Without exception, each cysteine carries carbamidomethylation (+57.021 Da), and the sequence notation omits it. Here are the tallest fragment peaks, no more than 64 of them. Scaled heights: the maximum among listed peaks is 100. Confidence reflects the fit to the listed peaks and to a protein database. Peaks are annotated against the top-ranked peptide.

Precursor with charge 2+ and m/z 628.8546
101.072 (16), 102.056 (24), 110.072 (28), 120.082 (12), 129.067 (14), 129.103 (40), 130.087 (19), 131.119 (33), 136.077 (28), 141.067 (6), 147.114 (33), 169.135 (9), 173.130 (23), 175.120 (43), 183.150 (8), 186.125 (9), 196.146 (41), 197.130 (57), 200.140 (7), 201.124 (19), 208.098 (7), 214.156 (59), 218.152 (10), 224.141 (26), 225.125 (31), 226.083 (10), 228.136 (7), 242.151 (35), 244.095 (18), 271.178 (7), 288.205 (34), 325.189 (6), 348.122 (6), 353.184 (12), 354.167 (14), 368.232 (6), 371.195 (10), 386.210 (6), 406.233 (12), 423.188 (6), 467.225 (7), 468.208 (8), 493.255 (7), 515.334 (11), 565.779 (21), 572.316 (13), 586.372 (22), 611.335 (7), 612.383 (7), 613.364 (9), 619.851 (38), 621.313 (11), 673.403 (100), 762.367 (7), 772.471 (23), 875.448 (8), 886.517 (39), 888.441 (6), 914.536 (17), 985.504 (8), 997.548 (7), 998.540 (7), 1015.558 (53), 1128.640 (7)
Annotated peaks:
m/z 175.120: y1+
m/z 288.205: y2+
m/z 515.334: y4+
m/z 586.372: y5+
m/z 673.403: y6+
m/z 772.471: y7+
m/z 886.517: y8+
m/z 1015.558: y9+
m/z 1128.640: y10+
m/z 242.151: b2+
m/z 371.195: b3+
m/z 271.178: y2-NH3+
m/z 997.548: y9-H2O+
m/z 998.540: y9-NH3+
m/z 224.141: b2-H2O+
m/z 225.125: b2-NH3+
m/z 353.184: b3-H2O+
m/z 354.167: b3-NH3+
m/z 467.225: b4-H2O+
m/z 468.208: b4-NH3+
m/z 101.072: a1+
m/z 214.156: a2+
m/z 619.851: precursor-H2O++
m/z 200.140: int NI-CO
m/z 226.083: int EN-H2O
m/z 228.136: int NI
m/z 244.095: int EN
m/z 102.056: imm E
What it could be:
* QLENVSANIIR (99%)
Mods: none; Elemental formula: C53H93N17O18; Calculated monoisotopic mass: 1255.6884 Da; Matched intensity: 55%; Cleavages seen: 9 of 10; Source protein: Small ribosomal subunit protein uS10 (RPS20, Q5A389); Measured neutral mass: 1255.695 Da

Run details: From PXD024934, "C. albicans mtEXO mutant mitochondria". The sample was prepared from Candida albicans. The study examines how loss of the main mitochondrial RNA-degrading complex (mtEXO) changes the mitochondrial proteome of Candida albicans. Proteins from mitochondria isolated from mutant and control strains were compared by LC-MS/MS. Sample details: material: isolated mitochondria; extract: FASP trypsin digest. Protein digestion was performed with trypsin. Instrument: LTQ Orbitrap Elite; fragmentation: HCD.